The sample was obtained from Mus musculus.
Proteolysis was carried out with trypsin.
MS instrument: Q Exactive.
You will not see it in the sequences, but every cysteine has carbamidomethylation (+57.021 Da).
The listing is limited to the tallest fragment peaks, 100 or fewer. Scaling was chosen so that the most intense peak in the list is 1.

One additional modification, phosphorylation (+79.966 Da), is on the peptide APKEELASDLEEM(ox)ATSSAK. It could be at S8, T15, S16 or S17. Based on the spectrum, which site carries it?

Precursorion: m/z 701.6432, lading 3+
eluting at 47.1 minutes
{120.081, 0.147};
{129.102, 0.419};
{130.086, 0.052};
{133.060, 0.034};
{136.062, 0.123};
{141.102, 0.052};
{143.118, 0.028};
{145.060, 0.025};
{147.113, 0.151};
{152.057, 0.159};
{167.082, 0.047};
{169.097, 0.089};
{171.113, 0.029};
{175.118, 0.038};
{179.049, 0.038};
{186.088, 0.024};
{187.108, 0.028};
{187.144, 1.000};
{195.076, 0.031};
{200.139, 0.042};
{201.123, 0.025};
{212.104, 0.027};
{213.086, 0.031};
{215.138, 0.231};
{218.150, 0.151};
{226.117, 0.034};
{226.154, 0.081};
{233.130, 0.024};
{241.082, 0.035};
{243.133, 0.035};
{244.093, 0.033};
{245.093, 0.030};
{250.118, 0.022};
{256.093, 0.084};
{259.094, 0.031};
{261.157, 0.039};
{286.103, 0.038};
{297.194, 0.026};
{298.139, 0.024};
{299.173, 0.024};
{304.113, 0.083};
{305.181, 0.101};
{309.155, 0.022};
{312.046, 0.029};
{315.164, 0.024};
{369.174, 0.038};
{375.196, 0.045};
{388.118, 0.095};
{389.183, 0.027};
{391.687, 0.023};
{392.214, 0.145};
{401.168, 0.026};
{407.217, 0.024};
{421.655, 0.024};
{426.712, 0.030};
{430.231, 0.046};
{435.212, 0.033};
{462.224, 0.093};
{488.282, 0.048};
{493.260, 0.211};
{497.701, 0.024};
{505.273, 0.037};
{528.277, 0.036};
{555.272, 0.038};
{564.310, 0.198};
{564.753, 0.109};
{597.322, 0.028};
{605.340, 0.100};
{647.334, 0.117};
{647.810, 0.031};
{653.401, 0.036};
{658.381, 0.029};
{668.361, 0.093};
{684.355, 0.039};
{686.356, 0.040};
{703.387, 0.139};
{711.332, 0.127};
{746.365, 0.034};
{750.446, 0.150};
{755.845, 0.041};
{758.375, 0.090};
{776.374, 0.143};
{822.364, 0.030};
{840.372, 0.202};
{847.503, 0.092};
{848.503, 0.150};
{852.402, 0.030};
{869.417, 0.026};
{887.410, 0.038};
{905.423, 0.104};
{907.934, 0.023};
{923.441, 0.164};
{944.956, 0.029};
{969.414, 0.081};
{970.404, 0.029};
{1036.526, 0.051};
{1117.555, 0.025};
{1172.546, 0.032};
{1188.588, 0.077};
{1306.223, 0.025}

When tested against y5 at 493.260, y7 at 711.332 and y8 at 840.372, the placement at S8 holds and the placement at T15 does not. The modification must be on S8, not on S16, to fit y4 at 392.214, y5 at 493.260 and y8 at 840.372. For y4 at 392.214, y5 at 493.260 and y8 at 840.372, S8 gives a match and placement on S17 gives none. site: S8 | peptide: APKEELAS(ph)DLEEM(ox)ATSSAK.

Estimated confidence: firm
Peaks accounted for: 129.10 = y1-18; 130.09 = y1-17; 141.10 = a2; 147.11 = y1; 169.10 = b2; 200.14 = y2-18; 201.12 = y2-17; 218.15 = y2; 297.19 = b3; 305.18 = y3; 392.21 = y4; 462.22 = b9-98^2; 493.26 = y5; 555.27 = b5; 597.32 = int PKEEL; 647.33 = y7-64; 647.81 = b12-98^2; 668.36 = b6; 711.33 = y7; 776.37 = y8-64; 822.36 = y8-18; 840.37 = y8; 905.42 = y9-64; 923.44 = b9-98; 969.41 = y9; 970.40 = b18-17^2; 1036.53 = b10-98